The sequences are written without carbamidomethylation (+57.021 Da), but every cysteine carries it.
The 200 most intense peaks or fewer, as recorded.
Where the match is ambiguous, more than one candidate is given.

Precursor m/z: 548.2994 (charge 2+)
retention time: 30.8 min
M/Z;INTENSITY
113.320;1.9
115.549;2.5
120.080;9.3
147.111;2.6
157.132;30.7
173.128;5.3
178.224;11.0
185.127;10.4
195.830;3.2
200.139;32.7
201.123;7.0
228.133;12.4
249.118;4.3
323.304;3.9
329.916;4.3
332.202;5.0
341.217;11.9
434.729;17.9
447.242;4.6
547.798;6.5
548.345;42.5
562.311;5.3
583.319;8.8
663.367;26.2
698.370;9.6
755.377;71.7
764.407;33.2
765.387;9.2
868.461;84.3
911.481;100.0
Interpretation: NLLGDATHVR
Conf.: fairly confident
Chemical formula: C46H78N16O15
Theoretical neutral mass: 1094.5833 Da
Intensity explained: 40%
Bond coverage: 2 of 9
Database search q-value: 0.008
Measured neutral mass: 1094.584 Da
Residues whose order the peaks leave open: N1-L2, G4-R10
Peaks accounted for:
- y(8), 868.461
- y(7), 755.377
- a(2), 200.139
- y(8)(2+), 434.729
- b(2), 228.133
- b(3), 341.217

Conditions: In terms of species, the sample is from Drosophila melanogaster. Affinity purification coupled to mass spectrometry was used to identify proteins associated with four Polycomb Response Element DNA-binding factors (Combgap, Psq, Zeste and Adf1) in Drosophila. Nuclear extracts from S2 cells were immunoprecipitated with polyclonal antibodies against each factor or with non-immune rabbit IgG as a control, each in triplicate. Recorded for this sample: strain: S2 cells; material: nuclear extract; extract: immunoprecipitation eluate. The peptides result from digestion with trypsin. Measurements were performed with Orbitrap Fusion Lumos as the instrument.